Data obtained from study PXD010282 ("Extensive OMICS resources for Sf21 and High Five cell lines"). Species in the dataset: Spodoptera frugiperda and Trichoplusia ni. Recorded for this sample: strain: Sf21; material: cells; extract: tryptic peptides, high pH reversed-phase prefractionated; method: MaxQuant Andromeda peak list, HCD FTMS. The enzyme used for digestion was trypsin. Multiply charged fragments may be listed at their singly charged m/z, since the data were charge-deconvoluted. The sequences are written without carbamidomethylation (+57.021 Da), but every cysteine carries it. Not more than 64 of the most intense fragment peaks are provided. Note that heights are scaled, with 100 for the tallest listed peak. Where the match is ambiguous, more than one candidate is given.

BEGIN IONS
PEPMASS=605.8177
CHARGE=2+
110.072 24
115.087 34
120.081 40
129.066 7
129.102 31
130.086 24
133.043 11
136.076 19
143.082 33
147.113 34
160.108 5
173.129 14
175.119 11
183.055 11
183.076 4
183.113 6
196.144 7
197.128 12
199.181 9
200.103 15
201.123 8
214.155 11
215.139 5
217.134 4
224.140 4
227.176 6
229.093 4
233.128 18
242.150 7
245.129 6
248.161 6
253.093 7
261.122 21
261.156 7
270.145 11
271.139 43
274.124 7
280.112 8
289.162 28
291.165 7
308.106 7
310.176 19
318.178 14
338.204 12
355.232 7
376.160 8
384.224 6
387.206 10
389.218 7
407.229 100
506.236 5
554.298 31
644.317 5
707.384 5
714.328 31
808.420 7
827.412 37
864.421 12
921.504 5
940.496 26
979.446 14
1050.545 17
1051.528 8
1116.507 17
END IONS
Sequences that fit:
1) AAQLLCFPYK 0.99
Theoretical neutral mass: 1209.6216 Da | Error: -0.6 ppm | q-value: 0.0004 | Residues whose order the peaks leave open: none
Annotated peaks: 147.11 y1 | 310.18 y2 | 407.23 y3 | 554.30 y4 | 714.33 y5 | 827.41 y6 | 940.50 y7 | 143.08 b2 | 271.14 b3 | 384.22 b4 | 129.10 y1-H2O | 130.09 y1-NH3 | 389.22 y3-H2O | 1051.53 y8-NH3 | 115.09 a2 | 199.18 LL-CO internal | 200.10 AQ internal | 214.16 QL-CO internal | 217.13 FP-CO internal | 227.18 LL internal | 233.13 PY-CO internal | 242.15 QL internal | 245.13 FP internal | 261.12 PY internal | 274.12 LC internal | 280.11 CF-CO internal | 308.11 CF internal | 355.23 QLL internal | 387.21 LLC internal | 120.08 imm(F) | 133.04 imm(C(cam)) | 136.08 imm(Y)